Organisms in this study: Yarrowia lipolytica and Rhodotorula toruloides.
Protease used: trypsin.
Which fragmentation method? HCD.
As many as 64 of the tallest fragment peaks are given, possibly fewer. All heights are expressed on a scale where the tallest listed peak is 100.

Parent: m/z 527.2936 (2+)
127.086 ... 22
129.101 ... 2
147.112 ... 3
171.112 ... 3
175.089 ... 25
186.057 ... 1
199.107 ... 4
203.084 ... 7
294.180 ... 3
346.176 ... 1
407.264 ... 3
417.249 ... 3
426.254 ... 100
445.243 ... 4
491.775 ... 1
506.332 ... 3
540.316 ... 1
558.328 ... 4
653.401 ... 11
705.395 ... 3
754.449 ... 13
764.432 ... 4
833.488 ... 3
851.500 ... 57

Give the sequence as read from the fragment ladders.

The precursor has m/z 527.2936 and charge 2+, which gives a neutral mass of 1052.573 Da.

y series from the C-terminal end, starting value H2O + H+ (19.018):
y1 147.112: +128.094 = K
y2 294.180: +147.068 = F
y3 407.264: +113.084 = L/I
y4 506.332: +99.068 = V
y5 653.401: +147.069 = F
y6 754.449: +101.048 = T
y7 851.500: +97.051 = P
MH+ - last y ion: 202.08 = possibly A + M, or T + T

These steps get as far as <202.08>PTFVLFK, leaving the gaps open. L is written for L/I.

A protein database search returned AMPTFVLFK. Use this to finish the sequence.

AM weighs 202.078, for the gap of 202.08.
Whole peptide: calculated 1052.573 Da, measured 1052.573.

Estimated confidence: 90%
Lower-ranked matches: AMPTFVFIK (prob. 5%)
Peak labels, assuming the first:
m/z 129.101: y1-H2O
m/z 147.112: y1
m/z 171.112: int PT-CO
m/z 175.089: a2
m/z 199.107: int PT
m/z 203.084: b2
m/z 294.180: y2
m/z 346.176: int PTF
m/z 407.264: y3
m/z 417.249: y7-H2O²⁺
m/z 426.254: y7²⁺
m/z 445.243: int PTFV
m/z 491.775: y8²⁺
m/z 506.332: y4
m/z 558.328: int PTFVL
m/z 653.401: y5
m/z 705.395: int PTFVLF
m/z 754.449: y6
m/z 833.488: y7-H2O
m/z 851.500: y7